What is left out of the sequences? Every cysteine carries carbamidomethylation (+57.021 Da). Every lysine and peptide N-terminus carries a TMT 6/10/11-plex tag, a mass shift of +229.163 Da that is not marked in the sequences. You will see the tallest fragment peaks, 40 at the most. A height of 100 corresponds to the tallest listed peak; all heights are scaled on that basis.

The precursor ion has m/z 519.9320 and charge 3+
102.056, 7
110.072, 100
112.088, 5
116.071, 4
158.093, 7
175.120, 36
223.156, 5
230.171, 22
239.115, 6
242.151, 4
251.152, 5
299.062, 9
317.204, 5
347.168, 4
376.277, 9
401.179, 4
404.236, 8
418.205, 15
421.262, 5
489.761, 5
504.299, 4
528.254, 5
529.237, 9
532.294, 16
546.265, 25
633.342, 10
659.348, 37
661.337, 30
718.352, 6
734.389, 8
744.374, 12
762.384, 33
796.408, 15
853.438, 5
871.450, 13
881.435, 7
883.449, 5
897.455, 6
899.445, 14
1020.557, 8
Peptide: SSQETHLQAGDR
How sure: very strong, 99%
Molecular formula: C60[13C]4H105N20[15N]O24
Precursor error: -0.3 ppm
Intensity explained: 90%
Bonds covered: 10 of 11
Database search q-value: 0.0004
Neutral mass: 1556.774 Da
Residues the ladder does not order: G10-D11
Marked peaks:
102.056, 7 <imm E>
110.072, 100 <imm H>
112.088, 5 <imm R-NH3>
116.071, 4 <n/a>
158.093, 7 <y1-NH3>
175.120, 36 <y1>
223.156, 5 <internal HL-CO>
230.171, 22 <tag ion>
239.115, 6 <internal TH>
242.151, 4 <internal LQ>
251.152, 5 <internal HL>
299.062, 9 <n/a>
317.204, 5 <b1>
347.168, 4 <y3>
376.277, 9 <n/a>
401.179, 4 <y4-NH3>
404.236, 8 <b2>
418.205, 15 <y4>
421.262, 5 <n/a>
489.761, 5 <n/a>
504.299, 4 <a3>
528.254, 5 <y5-H2O>
529.237, 9 <y5-NH3>
532.294, 16 <b3>
546.265, 25 <y5>
633.342, 10 <a4>
659.348, 37 <y6>
661.337, 30 <b4>
718.352, 6 <n/a>
734.389, 8 <a5>
744.374, 12 <b5-H2O>
762.384, 33 <b5>
796.408, 15 <y7>
853.438, 5 <n/a>
871.450, 13 <a6>
881.435, 7 <b6-H2O>
883.449, 5 <n/a>
897.455, 6 <y8>
899.445, 14 <b6>
1020.557, 8 <n/a>

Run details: Organism: Cupriavidus necator H16. Recorded for this sample: strain: H16; material: cells. Protein digestion was performed with trypsin. MS used: Q Exactive. Note that fragments of known charge are reported as if singly charged.